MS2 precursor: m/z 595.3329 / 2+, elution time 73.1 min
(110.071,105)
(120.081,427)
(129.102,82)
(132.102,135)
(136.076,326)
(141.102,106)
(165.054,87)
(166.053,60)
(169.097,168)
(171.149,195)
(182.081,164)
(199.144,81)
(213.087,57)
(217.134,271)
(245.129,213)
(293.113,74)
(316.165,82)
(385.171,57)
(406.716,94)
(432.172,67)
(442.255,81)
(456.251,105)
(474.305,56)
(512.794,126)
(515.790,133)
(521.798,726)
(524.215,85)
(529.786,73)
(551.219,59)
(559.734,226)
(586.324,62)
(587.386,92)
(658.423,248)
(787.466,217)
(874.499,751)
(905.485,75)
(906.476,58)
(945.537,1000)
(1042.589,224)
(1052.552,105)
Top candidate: FPASEALRSVL, probability 0.99
PTMs: none | Elemental formula: C54H88N14O16 | Monoisotopic mass: 1188.6503 Da | Matched intensity: 68% | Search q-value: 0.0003 | Protein: Trans-1,2-dihydrobenzene-1,2-diol dehydrogenase (DHDH, Q9UQ10) | Position in protein: 129-139 | Observed mass: 1188.651 Da | Residues the ladder does not order: R8-V10
Fragment assignments:
m/z 120.08: immonium F
m/z 132.10: y1
m/z 141.10: int. PA-CO
m/z 169.10: int. PA
m/z 217.13: a2
m/z 245.13: b2
m/z 316.17: b3
m/z 385.17: int. PASE
m/z 474.31: y4
m/z 512.79: y10-H2O²⁺
m/z 521.80: y10²⁺
m/z 529.79: b10²⁺
m/z 586.32: parent-H2O²⁺
m/z 587.39: y5
m/z 658.42: y6
m/z 787.47: y7
m/z 874.50: y8
m/z 945.54: y9
m/z 1042.59: y10

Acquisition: The sample was prepared from Homo sapiens. Sample details: extract: HLA-I bound peptides (immunoprecipitation). Digestion protocol: none (no protease). The instrument was Orbitrap Fusion Lumos, and the fragmentation method was HCD.